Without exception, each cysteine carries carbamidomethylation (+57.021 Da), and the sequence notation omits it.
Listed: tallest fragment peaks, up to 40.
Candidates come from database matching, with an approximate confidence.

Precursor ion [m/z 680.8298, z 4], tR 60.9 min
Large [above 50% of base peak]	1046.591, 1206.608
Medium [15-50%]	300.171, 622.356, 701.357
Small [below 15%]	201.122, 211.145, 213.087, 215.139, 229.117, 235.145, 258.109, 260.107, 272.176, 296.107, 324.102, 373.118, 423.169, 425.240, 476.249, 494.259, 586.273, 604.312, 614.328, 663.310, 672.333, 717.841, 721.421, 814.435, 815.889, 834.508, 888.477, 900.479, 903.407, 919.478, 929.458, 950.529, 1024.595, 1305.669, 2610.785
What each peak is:
494.259 y4
622.356 y5 +K
721.421 y6 +V
834.508 y7 +I
1046.591 y9 +PD
1206.608 y10 +C
1305.669 y11 +V
929.458 b8
201.122 y2-NH3
476.249 y4-H2O
213.087 int. PD
229.117 int. DI
258.109 int. QE
260.107 int. VC
296.107 int. YC-CO
324.102 int. YC
373.118 int. CPD
423.169 int. CYV
425.240 int. PDIV
Peptide call: TAQEIKEEYCYVCPDIVKEFAK (confidence 0.90)
Modifications: only the fixed ones | Chemical formula: C121H186N28O39S2 | Monoisotopic mass: 2719.2873 Da | Error: +1.0 ppm | Protein: Actin-related protein 3 (SMACR_02441, A0A8S8ZND9) | Taxon: Sordaria macrospora | Measured neutral mass: 2719.290 Da | Residues the ladder does not order: T1-E8, Y9-Y11, P14-D15, E19-K22

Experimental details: Taxonomy: Sordaria macrospora. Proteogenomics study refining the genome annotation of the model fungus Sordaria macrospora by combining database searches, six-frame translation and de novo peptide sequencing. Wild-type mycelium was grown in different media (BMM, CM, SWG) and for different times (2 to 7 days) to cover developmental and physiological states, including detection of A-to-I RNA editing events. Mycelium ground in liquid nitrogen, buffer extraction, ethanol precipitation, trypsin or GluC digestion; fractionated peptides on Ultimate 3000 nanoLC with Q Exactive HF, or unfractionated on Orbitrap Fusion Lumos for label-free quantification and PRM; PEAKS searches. The sample: strain: R19027 (wild type); genotype: wild type; genome: PRJNA391581; material: mycelium; time: 7 days; medium: BMM liquid medium; method: trypsin digestion, pH 8. The enzyme used for digestion was trypsin.